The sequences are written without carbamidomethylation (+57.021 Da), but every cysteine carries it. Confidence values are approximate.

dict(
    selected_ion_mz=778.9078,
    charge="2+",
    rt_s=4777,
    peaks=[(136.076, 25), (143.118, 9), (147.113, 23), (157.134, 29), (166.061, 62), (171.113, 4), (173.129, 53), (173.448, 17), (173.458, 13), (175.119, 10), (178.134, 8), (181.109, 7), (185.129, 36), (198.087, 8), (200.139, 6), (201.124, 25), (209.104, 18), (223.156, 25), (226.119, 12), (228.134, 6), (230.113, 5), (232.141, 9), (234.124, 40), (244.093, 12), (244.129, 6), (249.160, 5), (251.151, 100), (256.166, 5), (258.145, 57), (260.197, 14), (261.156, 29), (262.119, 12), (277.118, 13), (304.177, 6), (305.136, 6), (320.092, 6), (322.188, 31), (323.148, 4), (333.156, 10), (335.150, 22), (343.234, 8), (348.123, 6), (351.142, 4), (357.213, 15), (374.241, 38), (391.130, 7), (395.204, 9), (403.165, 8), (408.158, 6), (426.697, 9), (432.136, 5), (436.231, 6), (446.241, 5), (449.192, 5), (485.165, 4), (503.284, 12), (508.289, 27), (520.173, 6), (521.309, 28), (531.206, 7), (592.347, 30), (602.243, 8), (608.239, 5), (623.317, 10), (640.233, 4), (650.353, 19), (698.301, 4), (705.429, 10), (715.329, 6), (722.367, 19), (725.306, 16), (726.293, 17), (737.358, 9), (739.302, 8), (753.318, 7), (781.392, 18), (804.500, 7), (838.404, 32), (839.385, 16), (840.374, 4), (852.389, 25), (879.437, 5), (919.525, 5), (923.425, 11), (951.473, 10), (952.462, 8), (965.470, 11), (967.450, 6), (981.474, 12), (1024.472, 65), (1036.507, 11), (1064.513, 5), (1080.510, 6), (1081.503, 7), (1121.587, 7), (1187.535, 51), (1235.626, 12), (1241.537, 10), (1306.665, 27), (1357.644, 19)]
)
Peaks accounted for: y1+ 147.11, y2+ 260.20, y3+ 374.24, y4+ 521.31, y5+ 592.35, y6+ 705.43, y7+ 804.50, y8+ 919.53, y10+ 1121.59, y11+ 1235.63, y12+ 1306.67, y13++ 722.37, b2+ 251.15, b3+ 322.19, b4+ 436.23, b7+ 753.32, b8+ 852.39, b8++ 426.70, b9+ 965.47, b10+ 1036.51, y3-NH3+ 357.21, b3-H2O+ 304.18, a2+ 223.16, internal HAN 323.15, internal AFN 333.16, internal NSDD 432.14, internal IAFN 446.24
Peptide matches:
1) IHANSDDVIAFNLK, probability 99%
Modified residues: none
Molecular formula: C69H109N19O22
Precursor error: +1.0 ppm
Matched intensity: 31%
Protein match: Outer membrane autotransporter barrel domain protein (HMPREF0397_1639, D5REK4)
Protein's organism: Fusobacterium nucleatum
Neutral mass: 1555.801 Da
Residues whose order the peaks leave open: S5-D6
Probably co-isolated: SIGLYGETNDLYGR (2+, m/z 779.38): y1+ 175.12, b2+ 201.12, y2+ 232.14, b3+ 258.15, y3+ 395.20, y4+ 508.29, y5+ 623.32, y6+ 737.36, y7+ 838.40, y8+ 967.45, y9+ 1024.47, y10+ 1187.54, y12+ 1357.64

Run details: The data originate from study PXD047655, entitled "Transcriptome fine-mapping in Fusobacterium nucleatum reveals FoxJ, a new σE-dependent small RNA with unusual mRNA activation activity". Sample from Fusobacterium nucleatum subsp. nucleatum ATCC 23726. Conditions of this sample: strain: ATCC 23726; material: cells; genome: NZ_CP028109.1. Enzymatic digestion was performed using trypsin. MS2 spectra: HCD, acquired on Orbitrap Fusion.